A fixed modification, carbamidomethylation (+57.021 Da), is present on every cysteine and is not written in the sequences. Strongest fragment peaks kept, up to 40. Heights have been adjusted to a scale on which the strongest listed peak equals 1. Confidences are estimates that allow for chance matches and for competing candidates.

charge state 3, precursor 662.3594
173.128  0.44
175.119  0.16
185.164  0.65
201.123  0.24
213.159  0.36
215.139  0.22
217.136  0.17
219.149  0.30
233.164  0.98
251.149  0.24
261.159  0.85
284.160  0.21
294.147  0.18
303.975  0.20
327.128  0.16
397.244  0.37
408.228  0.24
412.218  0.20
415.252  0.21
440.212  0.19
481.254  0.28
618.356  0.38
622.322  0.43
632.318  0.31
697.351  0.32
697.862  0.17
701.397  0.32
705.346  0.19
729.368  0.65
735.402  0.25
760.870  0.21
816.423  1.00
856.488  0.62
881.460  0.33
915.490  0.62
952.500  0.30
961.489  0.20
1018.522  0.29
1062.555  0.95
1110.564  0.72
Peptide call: TVTLIPGDGIGPEISAAVM(+15.99)K
P(correct): 0.90
Also possible: nothing close
PTMs: oxidation on M19 | Formula: C87H149N21O29S | Calculated mass: 1984.0551 Da | Error: +0.6 ppm | Matched intensity: 26% | Backbone bonds with an ion: 8 of 19 | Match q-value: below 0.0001 | Taxon: Bos taurus | Order not fixed by the main ion series: T1-V2, T3-L4, P6-I10, P12-E13, S15-V18, M19-K20
Annotated peaks: 294.147 [y2], 622.322 [y6], 735.402 [y7], 481.254 [y9^2+], 1018.522 [y10], 729.368 [y15^2+], 201.123 [b2], 415.252 [b4], 284.160 [b3-H2O], 397.244 [b4-H2O], 173.128 [a2], 327.128 [PGDG internal], 440.212 [PGDGI internal]
Likely co-fragmented peptide: FLFVDADQIVR/2 at m/z 661.86, with 175.119 [y1], 261.159 [b2], 408.228 [b3], 701.397 [y6], 816.423 [y7], 915.490 [y8], 1062.555 [y9]

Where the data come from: The sample is from Bos taurus. Sample details: material: hypothalamic arcuate nucleus. Proteolysis was carried out with trypsin. The instrument in this experiment was Q Exactive HF; ions were fragmented by HCD.